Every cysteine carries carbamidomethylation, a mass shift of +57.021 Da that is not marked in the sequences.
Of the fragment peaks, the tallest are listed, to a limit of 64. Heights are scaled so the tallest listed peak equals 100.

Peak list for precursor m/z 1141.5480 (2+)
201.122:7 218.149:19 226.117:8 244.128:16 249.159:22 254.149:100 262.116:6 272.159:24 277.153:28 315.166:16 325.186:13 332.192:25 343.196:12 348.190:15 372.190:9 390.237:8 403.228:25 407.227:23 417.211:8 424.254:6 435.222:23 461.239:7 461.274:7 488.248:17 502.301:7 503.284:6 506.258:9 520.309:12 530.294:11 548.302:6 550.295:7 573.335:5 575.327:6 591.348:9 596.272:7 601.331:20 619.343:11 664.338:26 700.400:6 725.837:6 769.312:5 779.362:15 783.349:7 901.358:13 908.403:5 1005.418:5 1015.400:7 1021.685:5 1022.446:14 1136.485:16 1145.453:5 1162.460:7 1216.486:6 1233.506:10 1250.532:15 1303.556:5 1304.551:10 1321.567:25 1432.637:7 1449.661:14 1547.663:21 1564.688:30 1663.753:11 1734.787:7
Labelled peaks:
218.149	y2
332.192	y3
403.228	y4
550.295	y5
664.338	y6
779.362	y7
908.403	y8
1022.446	y9
1136.485	y10
1250.532	y11
1321.567	y12
1449.661	y13
1564.688	y14
1663.753	y15
1734.787	y16
272.159	b3
435.222	b4
548.302	b5
619.343	b6
201.122	y2-NH3
315.166	y3-NH3
1005.418	y9-NH3
1233.506	y11-NH3
1303.556	y12-H2O
1304.551	y12-NH3
1432.637	y13-NH3
1547.663	y14-NH3
254.149	b3-H2O
417.211	b4-H2O
530.294	b5-H2O
601.331	b6-H2O
700.400	b7-H2O
407.227	a4
520.309	a5
591.348	a6
244.128	int N[Deamidated]K
249.159	int LY-CO
262.116	int NF
277.153	int LY
343.196	int VN[Deamidated]K
348.190	int YLA
390.237	int LYL
461.274	int LYLA
Match: GTLYLAVN[Deamidated]KANNNEDNFANAK (prob. 65%)

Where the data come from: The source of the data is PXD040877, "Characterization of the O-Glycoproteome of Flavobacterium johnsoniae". Source organism: Flavobacterium johnsoniae UW101. Sample conditions: strain: UW101; material: soluble fraction; extract: SDS-PAGE gel bands, trypsin digest. The sample was digested using trypsin. Spectra from Orbitrap Fusion Lumos.